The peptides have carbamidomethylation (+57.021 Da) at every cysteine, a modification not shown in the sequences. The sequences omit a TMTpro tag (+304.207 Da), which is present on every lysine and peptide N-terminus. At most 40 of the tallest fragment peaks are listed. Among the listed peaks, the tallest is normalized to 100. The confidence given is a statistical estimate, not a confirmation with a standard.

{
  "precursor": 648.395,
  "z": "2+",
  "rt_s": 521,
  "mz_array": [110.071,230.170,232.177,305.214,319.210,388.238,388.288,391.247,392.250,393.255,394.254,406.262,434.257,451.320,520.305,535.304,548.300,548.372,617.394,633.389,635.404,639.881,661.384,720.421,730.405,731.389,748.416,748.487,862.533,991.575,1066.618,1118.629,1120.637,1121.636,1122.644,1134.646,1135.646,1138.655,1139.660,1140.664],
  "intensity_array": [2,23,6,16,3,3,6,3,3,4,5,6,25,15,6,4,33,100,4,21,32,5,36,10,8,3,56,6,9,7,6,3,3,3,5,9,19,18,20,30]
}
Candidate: EGGISPK (70%)
Precursor neutral mass: 1294.775 Da
Fragment ions: 451.320 = y1 | 548.372 = y2 | 635.404 = y3 | 748.487 = y4 | 862.533 = y6 | 434.257 = b1 | 548.300 = b3 | 661.384 = b4 | 748.416 = b5 | 617.394 = y3-H2O | 394.254 = y5-H2O++ | 730.405 = b5-H2O | 406.262 = a1 | 520.305 = a3 | 633.389 = a4 | 720.421 = a5 | 639.881 = p-NH3++ | 305.214 = intact tag

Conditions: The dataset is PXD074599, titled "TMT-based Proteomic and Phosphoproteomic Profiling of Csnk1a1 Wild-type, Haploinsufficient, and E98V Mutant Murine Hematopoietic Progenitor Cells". Species sampled: Mus musculus. The study profiles the proteome and phosphoproteome of murine hematopoietic progenitor cells carrying different Csnk1a1 genotypes: wild type, heterozygous floxed, Cre-excised haploinsufficient (modelling del(5q) MDS) and the E98V point mutant. All genotypes were multiplexed with TMTpro 16-plex labelling, and the pooled peptides were high-pH fractionated, with phosphopeptides enriched for the phosphoproteome. Conditions of this sample: material: hematopoietic progenitor cells; extract: total proteome; mixed genotypes: Csnk1a1 wild type, heterozygous floxed, haploinsufficient, E98V mutant; fraction: 28. Protein digestion was performed with trypsin. Which instrument and fragmentation? Orbitrap Exploris 480 and HCD.